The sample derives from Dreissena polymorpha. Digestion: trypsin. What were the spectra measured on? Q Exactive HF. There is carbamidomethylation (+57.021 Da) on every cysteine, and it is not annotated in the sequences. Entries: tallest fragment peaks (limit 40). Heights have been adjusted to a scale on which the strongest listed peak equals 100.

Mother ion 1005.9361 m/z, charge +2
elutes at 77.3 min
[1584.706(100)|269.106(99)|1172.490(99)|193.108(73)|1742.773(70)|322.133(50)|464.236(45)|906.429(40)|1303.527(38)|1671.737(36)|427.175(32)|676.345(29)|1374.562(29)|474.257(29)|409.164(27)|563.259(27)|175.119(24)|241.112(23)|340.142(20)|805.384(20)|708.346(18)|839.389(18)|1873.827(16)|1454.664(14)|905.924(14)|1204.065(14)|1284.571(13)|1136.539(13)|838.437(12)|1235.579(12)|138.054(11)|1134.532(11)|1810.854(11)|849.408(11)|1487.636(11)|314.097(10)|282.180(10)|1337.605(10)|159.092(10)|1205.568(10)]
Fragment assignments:
m/z 175.119: y1
m/z 1172.490: y10
m/z 1303.527: y11
m/z 1374.562: y12
m/z 1487.636: y13
m/z 1584.706: y14
m/z 1671.737: y15
m/z 1742.773: y16
m/z 1873.827: y17
m/z 269.106: b2
m/z 340.142: b3
m/z 427.175: b4
m/z 708.346: b7
m/z 839.389: b8
m/z 322.133: b3-H2O
m/z 409.164: b4-H2O
m/z 241.112: a2
m/z 282.180: int. PLA
Proposed peptide: HMASPLAMPSMMFDSMAR
Chance of being right: 99%
Competing matches: none found
PTMs: none; Molecular formula: C84H135N23O24S5; Calculated mass: 2009.8654 Da; Cleavages seen: 9 of 17; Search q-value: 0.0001; Protein match: Uncharacterized protein (DPMN_117771, A0A9D4JPL9); Protein positions: 630-647; Organism: Dreissena polymorpha